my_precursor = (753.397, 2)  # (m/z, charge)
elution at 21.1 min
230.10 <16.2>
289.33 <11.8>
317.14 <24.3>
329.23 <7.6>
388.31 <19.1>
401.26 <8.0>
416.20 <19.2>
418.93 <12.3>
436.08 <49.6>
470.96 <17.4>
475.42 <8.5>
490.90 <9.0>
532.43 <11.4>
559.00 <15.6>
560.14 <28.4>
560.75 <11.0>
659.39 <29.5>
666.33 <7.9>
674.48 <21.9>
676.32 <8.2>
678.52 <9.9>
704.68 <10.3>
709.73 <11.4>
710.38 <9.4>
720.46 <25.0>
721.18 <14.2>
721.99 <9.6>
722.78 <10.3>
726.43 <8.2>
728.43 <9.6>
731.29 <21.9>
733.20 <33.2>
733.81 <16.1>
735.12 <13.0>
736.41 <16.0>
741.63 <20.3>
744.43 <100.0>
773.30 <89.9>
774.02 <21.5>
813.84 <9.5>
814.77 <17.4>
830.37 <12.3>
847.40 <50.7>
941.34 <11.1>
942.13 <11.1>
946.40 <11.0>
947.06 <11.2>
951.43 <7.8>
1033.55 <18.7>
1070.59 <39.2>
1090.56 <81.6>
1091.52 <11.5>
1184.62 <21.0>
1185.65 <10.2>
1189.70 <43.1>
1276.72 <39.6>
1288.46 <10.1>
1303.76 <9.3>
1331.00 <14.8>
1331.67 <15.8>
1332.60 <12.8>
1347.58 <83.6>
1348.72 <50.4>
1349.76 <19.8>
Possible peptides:
- [+229.1629]-SVGSVNPAENFR (high)
Formula: C62[13C]4H105N18[15N]O21
Calculated mass: 1504.7837 Da
Explained intensity: 54%
Cleavages seen: 10 of 11
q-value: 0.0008
Protein: X-ray repair cross-complementing protein 5 (XRCC5, P13010)
Termini: one end was not made by the enzyme
Fragment matches: 744.43 precursor-18^2+, 773.30 b6, 1090.56 y10, 847.40 y7, 436.08 y3, 1189.70 y11, 1070.59 b9, 733.20 y6, 659.39 b5, 560.14 b4, 317.14 b1, 1184.62 b10, 416.20 b2, 388.31 a2, 1033.55 y9, 1331.67 b11, 1332.60 b11 M+1, 830.37 y7-17, 289.33 a1, 1091.52 y10 M+1, 532.43 a4, 941.34 b8, 946.40 y8, 1185.65 b10 M+1, 666.33 b11^2+

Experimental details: The sample was taken from Homo sapiens. Sample details: material: nuclear lysate; extract: streptavidin enrichment of biotin-tagged chromatin proteins. Cleavage enzyme: trypsin. Instrument and fragmentation method: LTQ Orbitrap, CID. Expect fragment mass errors of up to 0.5 m/z.